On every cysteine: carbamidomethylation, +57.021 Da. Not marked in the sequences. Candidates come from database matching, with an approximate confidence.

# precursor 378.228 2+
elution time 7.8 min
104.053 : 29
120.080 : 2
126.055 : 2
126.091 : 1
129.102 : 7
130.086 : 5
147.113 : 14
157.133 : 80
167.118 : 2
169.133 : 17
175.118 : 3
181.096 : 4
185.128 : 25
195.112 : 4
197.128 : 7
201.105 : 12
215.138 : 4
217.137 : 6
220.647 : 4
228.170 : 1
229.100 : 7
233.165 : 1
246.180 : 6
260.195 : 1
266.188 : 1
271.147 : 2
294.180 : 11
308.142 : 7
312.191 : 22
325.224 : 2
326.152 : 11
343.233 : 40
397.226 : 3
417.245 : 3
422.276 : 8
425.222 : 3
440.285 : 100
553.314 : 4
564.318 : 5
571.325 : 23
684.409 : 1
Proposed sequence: ALMPPVK (0.99)
Modifications: none
Monoisotopic mass: 754.4411 Da
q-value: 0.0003
Order taken from the database: none
Peak assignments:
- y1+, 147.113
- y2+, 246.180
- y3+, 343.233
- y4+, 440.285
- y4++, 220.647
- y5+, 571.325
- y6+, 684.409
- b2+, 185.128
- y1-H2O+, 129.102
- y1-NH3+, 130.086
- y2-H2O+, 228.170
- y3-H2O+, 325.224
- y4-H2O+, 422.276
- b2-H2O+, 167.118
- a2+, 157.133
- internal PV-CO, 169.133
- internal PP, 195.112
- internal PV, 197.128
- internal MP-CO, 201.105
- internal MP, 229.100
- internal PPV, 294.180
- internal MPP, 326.152
- internal MPPV, 425.222
- imm. M, 104.053

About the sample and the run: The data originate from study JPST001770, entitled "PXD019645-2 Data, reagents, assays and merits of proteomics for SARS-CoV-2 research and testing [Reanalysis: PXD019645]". Digestion of the proteins employed trypsin. MS/MS acquired on Orbitrap Fusion Lumos.